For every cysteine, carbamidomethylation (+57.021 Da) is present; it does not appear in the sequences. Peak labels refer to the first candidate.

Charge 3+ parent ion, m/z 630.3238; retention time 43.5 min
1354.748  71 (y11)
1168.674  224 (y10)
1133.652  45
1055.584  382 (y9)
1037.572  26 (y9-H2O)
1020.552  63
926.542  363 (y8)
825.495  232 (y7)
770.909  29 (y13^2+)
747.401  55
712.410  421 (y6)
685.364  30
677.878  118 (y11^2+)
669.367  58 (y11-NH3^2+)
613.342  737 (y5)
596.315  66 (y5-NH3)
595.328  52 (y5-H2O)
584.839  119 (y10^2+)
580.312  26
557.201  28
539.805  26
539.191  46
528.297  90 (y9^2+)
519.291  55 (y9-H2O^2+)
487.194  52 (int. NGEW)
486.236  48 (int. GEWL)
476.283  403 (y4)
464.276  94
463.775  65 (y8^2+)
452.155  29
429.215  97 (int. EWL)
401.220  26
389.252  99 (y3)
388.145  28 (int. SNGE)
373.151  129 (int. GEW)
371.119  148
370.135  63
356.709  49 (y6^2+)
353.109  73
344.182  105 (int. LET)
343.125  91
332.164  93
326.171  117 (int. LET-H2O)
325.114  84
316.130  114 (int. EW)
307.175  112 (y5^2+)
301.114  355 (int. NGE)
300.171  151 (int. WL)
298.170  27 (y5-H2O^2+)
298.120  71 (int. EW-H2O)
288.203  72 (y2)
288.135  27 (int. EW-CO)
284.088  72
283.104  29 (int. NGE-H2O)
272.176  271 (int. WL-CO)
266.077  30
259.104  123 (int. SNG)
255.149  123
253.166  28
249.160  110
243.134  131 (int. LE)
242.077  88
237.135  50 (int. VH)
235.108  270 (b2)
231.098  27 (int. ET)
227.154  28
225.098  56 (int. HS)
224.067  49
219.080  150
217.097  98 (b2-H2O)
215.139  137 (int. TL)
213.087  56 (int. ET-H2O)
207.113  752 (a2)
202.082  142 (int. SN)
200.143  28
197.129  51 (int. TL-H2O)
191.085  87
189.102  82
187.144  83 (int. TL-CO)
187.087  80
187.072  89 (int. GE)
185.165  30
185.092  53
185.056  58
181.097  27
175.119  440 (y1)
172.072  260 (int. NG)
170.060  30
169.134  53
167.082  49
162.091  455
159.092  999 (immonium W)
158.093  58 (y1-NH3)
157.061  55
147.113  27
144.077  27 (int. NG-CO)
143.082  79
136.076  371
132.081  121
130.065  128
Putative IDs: {"FSNGEWLETLVHSTIR": "99%"}
PTMs: none
Formula: C85H129N23O26
Calculated mass: 1887.9479 Da
Precursor error: +0.9 ppm
Intensity explained: 73%
Bond coverage: 13 of 15

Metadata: Taxonomy: Vibrio anguillarum. The study examines how the fish pathogen Vibrio anguillarum adapts its proteome to conditions mimicking vibriosis: growth phase, oxidative stress, iron limitation and exposure to salmon serum (complement). Cell pellets and secretomes were profiled by label-free proteomics. Cultures in LB with 2% salt (LBs20) at 25°C harvested at several OD600 values or grown in M9va with salmon serum; pellet and secretome separated, bead homogenization, TCA precipitation, trypsin digestion, nanoLC-MS/MS on Ultimate 3000 with Q Exactive. Enzyme: trypsin. Which instrument and fragmentation? Q Exactive and HCD.